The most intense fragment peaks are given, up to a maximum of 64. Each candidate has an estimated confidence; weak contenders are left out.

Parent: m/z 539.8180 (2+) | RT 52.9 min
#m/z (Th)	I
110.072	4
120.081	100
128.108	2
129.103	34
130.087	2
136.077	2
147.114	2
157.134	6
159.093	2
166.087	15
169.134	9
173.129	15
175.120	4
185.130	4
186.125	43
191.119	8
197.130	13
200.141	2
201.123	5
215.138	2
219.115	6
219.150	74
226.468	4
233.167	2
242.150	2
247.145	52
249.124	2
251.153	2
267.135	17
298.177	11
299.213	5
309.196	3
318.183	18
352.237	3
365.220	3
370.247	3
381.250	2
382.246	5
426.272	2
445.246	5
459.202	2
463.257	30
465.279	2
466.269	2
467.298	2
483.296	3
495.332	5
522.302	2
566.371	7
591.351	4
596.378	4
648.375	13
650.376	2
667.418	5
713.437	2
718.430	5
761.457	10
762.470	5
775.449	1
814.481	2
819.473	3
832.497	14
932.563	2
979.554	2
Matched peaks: imm(F) 120.081; y1-H2O 129.103; y1-NH3 130.087; y1 147.114; AL-CO internal 157.134; AL internal 185.130; FA-CO internal 191.119; FA internal 219.115; a2 219.150; b2 247.145; b3 318.183; y5 648.375; y6 761.457; y7-H2O 814.481; y7 832.497; y8 979.554
Best hit: VFALLKEMK
Probability: 95%
PTMs: none; Molecular formula: C51H87N11O12S; Intensity explained: 56%; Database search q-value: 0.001; Neutral mass: 1077.621 Da; Order not shown by the fragments: L5-M8

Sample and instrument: The digesting enzyme was trypsin. Peptides were fragmented with HCD.